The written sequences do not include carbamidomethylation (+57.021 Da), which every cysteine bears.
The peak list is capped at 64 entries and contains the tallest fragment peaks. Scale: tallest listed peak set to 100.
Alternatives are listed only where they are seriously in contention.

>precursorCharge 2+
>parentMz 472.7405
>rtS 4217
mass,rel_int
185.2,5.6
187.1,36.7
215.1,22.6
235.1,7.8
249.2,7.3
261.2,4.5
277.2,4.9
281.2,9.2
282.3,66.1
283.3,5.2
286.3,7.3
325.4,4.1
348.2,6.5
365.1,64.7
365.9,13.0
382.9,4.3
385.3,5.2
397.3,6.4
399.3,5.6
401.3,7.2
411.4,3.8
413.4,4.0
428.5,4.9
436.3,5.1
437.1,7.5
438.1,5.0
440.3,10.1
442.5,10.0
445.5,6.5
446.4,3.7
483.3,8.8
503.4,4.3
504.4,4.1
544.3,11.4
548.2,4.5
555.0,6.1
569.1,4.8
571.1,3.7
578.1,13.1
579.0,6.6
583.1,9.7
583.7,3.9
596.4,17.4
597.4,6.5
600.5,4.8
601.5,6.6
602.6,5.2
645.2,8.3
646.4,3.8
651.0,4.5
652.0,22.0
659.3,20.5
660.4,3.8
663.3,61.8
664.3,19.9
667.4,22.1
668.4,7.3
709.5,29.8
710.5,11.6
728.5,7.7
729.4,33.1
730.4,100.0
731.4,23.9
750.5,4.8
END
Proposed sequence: TLADFDPR(+10.01) (very strong)
Mods: a heavy SILAC label on R8
Molecular formula: C35[13C]6H63N7[15N]4O14
Monoisotopic mass: 943.4639 Da
Precursor error: +2.7 ppm
Explained intensity: 47%
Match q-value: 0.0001
Protein match: Ephrin type-A receptor 2 (EPHA2, P29317)
Observed mass: 943.466 Da
Order taken from the database: T1-L2
Peak labels: 185.2 [y1]; 187.1 [a2]; 215.1 [b2]; 282.3 [y2]; 286.3 [b3]; 365.9 [y6++]; 397.3 [y3]; 401.3 [b4]; 544.3 [y4]; 659.3 [y5]; 660.4 [y5 isotope]; 663.3 [b6]; 664.3 [b6 isotope]; 730.4 [y6]; 731.4 [y6 isotope]

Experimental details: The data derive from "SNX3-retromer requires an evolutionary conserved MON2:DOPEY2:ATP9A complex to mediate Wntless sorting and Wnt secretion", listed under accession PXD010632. Origin (species): Homo sapiens. Sample conditions: strain: RPE-1; material: cell lysate; extract: GFP nanotrap immunoprecipitation; silac channels: GFP (light), GFP-SNX3 (medium), GFP-SNX12 (heavy). For digestion, trypsin was used. How were the spectra acquired? On LTQ Orbitrap Velos, using CID. The fragment scans are low resolution (about ±0.5 m/z).